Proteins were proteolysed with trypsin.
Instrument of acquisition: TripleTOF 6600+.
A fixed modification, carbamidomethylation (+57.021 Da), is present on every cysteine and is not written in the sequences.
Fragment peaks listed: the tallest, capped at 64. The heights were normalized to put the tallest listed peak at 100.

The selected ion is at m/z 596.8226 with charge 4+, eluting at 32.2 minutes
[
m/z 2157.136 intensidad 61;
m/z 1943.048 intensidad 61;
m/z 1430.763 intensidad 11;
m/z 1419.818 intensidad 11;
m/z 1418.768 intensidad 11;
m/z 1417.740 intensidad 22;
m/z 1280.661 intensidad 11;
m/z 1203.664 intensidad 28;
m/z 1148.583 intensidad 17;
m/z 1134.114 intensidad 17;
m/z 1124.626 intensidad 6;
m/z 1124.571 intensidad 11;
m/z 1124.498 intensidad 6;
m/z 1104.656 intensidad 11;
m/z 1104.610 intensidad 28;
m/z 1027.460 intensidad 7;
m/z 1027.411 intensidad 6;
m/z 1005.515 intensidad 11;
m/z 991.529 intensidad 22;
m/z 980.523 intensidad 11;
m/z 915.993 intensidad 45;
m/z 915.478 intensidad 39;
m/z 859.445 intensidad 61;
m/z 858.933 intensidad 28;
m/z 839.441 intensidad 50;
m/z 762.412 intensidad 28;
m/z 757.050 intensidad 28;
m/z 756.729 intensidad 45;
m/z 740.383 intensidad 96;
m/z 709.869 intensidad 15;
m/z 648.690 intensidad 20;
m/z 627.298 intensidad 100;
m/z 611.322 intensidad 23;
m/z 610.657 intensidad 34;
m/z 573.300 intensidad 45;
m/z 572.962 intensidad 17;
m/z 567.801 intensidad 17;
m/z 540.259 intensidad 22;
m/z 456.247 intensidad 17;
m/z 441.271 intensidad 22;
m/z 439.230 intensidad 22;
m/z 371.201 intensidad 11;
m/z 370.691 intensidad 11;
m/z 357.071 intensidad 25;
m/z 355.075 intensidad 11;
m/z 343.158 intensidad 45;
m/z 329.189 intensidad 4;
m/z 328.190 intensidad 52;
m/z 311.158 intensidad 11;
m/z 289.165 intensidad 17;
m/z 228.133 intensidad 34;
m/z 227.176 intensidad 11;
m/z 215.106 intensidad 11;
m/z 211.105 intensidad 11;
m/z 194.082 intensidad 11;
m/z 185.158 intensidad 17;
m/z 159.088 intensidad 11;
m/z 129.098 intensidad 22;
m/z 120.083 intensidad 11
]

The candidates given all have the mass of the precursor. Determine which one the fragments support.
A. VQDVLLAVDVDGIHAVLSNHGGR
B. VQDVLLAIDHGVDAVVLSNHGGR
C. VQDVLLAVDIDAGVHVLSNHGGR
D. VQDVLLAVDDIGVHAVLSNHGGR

Selected: B, VQDVLLAIDHGVDAVVLSNHGGR.

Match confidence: high
Fragment annotation: 211.105 (b2-NH3), 227.176 (LL internal), 228.133 (b2), 289.165 (y3), 343.158 (b3), 370.691 (y7++), 441.271 (DVLL internal), 540.259 (y5), 572.962 (y17+++), 610.657 (y18+++), 627.298 (y6), 740.383 (y7), 762.412 (y22+++), 839.441 (y8), 858.933 (y17++), 915.478 (y18++), 991.529 (y10-H2O), 1104.610 (b10), 1124.571 (y11), 1134.114 (y22-H2O++), 1280.661 (y13), 1417.740 (y14), 1943.048 (y19), 2157.136 (y21)